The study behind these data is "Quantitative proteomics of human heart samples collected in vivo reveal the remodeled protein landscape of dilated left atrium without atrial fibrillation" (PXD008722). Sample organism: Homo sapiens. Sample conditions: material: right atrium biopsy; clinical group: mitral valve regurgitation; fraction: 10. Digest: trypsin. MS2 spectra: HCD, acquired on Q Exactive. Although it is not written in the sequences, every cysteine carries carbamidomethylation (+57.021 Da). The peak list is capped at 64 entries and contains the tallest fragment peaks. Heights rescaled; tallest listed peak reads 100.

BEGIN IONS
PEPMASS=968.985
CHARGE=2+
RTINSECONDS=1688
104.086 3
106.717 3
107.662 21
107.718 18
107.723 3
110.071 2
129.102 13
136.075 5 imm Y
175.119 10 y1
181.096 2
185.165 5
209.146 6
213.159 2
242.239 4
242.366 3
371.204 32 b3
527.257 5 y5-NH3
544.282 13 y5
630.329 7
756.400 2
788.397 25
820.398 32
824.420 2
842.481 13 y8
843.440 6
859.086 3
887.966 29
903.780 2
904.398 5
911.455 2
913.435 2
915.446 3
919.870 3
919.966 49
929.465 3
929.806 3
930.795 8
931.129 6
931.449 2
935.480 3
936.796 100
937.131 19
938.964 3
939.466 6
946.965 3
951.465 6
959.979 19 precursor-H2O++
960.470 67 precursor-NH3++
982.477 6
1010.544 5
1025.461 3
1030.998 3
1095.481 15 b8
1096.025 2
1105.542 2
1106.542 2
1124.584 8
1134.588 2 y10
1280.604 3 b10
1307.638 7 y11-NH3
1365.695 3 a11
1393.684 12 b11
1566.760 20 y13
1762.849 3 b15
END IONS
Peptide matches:
1. RVDQNW(+3.99)YEGKIPGTNR (0.40)